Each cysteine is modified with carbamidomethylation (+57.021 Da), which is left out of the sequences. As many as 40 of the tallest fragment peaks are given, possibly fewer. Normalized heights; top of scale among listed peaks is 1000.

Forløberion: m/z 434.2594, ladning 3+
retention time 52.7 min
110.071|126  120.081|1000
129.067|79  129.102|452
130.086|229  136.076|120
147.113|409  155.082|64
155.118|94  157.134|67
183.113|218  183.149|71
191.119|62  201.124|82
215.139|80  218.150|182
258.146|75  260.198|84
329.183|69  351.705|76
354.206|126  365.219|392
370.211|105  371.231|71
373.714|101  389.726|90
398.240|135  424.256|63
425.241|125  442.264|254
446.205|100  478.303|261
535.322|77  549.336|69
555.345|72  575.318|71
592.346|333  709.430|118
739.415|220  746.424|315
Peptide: KELALNT[-18.0106]ALFAK (85%)
Modifications: dehydration on T7
Molecular formula: C61H101N15O16
Error: +1.0 ppm
Cleavages seen: 9 of 11
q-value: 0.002
Protein's organism: Mus musculus
Residues the ladder does not order: K1-E2, N6-T7
Peaks accounted for: immonium F = 120.081, y1-H2O = 129.102, y1-NH3 = 130.086, y1 = 147.113, internal T[-18.0106]A = 155.082, y3++ = 183.113, y2-NH3 = 201.124, y2 = 218.150, b2 = 258.146, b3-NH3 = 354.206, y3 = 365.219, b3 = 371.231, y7++ = 373.714, b4-H2O = 424.256, b4-NH3 = 425.241, b4 = 442.264, y4 = 478.303, y5 = 549.336, b5 = 555.345, y7 = 746.424

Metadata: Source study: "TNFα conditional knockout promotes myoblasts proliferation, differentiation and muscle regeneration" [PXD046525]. In terms of species, the sample is from Mus musculus. Recorded for this sample: material: primary myoblasts; genotype: floxed control (Tnf flox); time: 2 days differentiation; extract: cytoplasmic protein fraction. The proteins were cleaved with trypsin. Instrument = Orbitrap Exploris 480; fragmentation = HCD.